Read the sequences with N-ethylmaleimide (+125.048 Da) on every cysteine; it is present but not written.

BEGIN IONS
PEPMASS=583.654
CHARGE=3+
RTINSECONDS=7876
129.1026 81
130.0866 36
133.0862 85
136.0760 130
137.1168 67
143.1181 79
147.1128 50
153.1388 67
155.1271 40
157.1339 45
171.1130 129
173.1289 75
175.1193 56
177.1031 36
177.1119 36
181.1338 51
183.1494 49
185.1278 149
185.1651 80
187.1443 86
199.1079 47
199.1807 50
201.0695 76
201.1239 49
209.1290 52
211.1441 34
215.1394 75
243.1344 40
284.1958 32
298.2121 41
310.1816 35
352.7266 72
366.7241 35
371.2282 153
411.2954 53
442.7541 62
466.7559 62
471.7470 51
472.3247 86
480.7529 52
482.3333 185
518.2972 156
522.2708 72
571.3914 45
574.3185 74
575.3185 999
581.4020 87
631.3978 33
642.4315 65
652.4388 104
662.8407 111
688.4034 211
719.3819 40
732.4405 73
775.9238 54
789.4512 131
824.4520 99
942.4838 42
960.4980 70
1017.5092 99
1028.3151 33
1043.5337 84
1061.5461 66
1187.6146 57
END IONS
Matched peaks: 185.13 is y1 +R[+10.0083]; 284.20 is y2 +V; 371.23 is y3 +S; 518.30 is y4 +F; 575.32 is y5 +G; 688.40 is y6 +L; 789.45 is y7 +T; 1017.51 is y8 +C; 1187.61 is y10 +GL; 662.84 is y11^2+ +H; 719.38 is y12^2+ +L; 775.92 is y13^2+ +I; 824.45 is y14^2+ +P; 199.11 is b2 +TP; 310.18 is b6^2+; 732.44 is b7 +L; 366.72 is b7^2+; 960.50 is b8 +C; 480.75 is b8^2+; 1061.55 is b9 +T; 177.11 is y3-H2O^2+; 942.48 is b8-H2O; 471.75 is b8-H2O^2+; 1043.53 is b9-H2O; 522.27 is b9-H2O^2+; 171.11 is a2; 183.15 is int. PI-CO; 187.14 is int. TL-CO; 211.14 is int. PI; 215.14 is int. TL; 631.40 is int. PILHGL
Candidate: TPILHGLCTLGFSVR[+10.0083]
Posterior probability: 99%
Modifications: a heavy SILAC label on R15 | Chemical formula: C73[13C]6H127N17[15N]4O21S | Monoisotopic mass: 1747.9319 Da | Explained intensity: 60% | Bond coverage: 14 of 14 | Source protein: Peroxisomal multifunctional enzyme type 2 (Mfe2, Q9VXJ0) | Residues: 514-528 | Neutral mass: 1747.940 Da

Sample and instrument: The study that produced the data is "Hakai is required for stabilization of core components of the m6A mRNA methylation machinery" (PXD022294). Taxon: Drosophila melanogaster. Experimental condition: strain: S2R+; material: cells; silac mix: Hakai knockdown (heavy) vs lacZ control knockdown (light), forward. The proteins underwent trypsin digestion. Mass spectrometer: Q Exactive Plus. Fragmentation method: HCD.